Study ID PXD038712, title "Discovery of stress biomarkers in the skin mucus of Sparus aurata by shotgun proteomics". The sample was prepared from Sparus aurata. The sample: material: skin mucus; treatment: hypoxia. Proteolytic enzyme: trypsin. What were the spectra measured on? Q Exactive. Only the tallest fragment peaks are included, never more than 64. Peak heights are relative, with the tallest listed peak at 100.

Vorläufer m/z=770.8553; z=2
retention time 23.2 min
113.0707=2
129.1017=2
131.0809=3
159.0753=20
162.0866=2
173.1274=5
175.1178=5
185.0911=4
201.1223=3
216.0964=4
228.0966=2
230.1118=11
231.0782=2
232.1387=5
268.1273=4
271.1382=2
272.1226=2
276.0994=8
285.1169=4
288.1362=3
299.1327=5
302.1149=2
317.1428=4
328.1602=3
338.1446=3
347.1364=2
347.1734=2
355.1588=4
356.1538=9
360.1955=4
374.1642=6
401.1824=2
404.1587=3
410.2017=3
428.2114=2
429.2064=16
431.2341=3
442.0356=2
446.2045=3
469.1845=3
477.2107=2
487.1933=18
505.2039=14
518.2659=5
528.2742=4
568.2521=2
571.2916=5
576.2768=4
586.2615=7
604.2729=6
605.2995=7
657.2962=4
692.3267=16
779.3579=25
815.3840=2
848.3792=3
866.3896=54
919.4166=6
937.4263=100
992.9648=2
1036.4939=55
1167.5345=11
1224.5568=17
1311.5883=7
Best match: TGASGMVASSSSSAQGR
Probability correct: 99%
Close rivals: n/a
Molecular formula: C58H101N21O26S
Calculated monoisotopic mass: 1539.6947 Da
Protein: Ubiquitin like 4A (UBL4A, A0A671V7F3)
Position in protein: 78-94
Protein's organism: Sparus aurata
Measured neutral mass: 1539.696 Da
Stretches of unproven order: T1-G2
Fragment matches: 131.08 [a(2)] | 159.08 [b(2)] | 175.12 [y(1)] | 216.10 [int GAS] | 230.11 [b(3)] | 232.14 [y(2)] | 276.10 [int SGM] | 288.14 [int GMV] | 299.13 [b(4)-H2O] | 317.14 [b(4)] | 347.14 [int ASGM] | 356.15 [b(5)-H2O] | 360.20 [y(3)] | 374.16 [b(5)] | 431.23 [y(4)] | 477.21 [a(6)] | 487.19 [b(6)-H2O] | 505.20 [b(6)] | 518.27 [y(5)] | 576.28 [a(7)] | 586.26 [b(7)-H2O] | 604.27 [b(7)] | 605.30 [y(6)] | 657.30 [b(8)-H2O] | 692.33 [y(7)] | 779.36 [y(8)] | 848.38 [y(9)-H2O] | 866.39 [y(9)] | 919.42 [y(10)-H2O] | 937.43 [y(10)] | 1036.49 [y(11)] | 1167.53 [y(12)] | 1224.56 [y(13)] | 1311.59 [y(14)]